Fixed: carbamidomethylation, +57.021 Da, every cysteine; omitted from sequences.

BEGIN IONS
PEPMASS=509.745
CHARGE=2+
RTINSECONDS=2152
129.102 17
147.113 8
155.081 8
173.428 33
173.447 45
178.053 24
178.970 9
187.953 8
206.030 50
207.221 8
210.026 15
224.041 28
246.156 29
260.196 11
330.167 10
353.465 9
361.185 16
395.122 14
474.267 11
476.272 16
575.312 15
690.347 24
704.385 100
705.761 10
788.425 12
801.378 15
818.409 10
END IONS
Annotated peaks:
y2 +AR 246.156
y3 +D 361.185
y4 +L 474.267
y5 +T 575.312
y6 +D 690.347
y7 +Q 818.409
y7-17 801.378
int(DTL) 330.167
Shortlist:
#1 EAQDTLDAR | high
Elemental formula: C40H67N13O18; Intensity explained: 23%; Cleavages seen: 6 of 8; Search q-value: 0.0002; Protein's organism: Mus musculus; Neutral mass: 1017.475 Da; Order not shown by the fragments: E1-A2, A8-R9

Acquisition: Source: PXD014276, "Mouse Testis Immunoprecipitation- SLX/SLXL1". Origin (species): Mus musculus. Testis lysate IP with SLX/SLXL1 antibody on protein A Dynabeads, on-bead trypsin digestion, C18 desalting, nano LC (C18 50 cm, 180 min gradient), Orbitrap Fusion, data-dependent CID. Sample conditions: material: testis lysate; treatment: SLX/SLXL1 antibody immunoprecipitation. Proteins were cut into peptides with trypsin. Acquired with HCD fragmentation.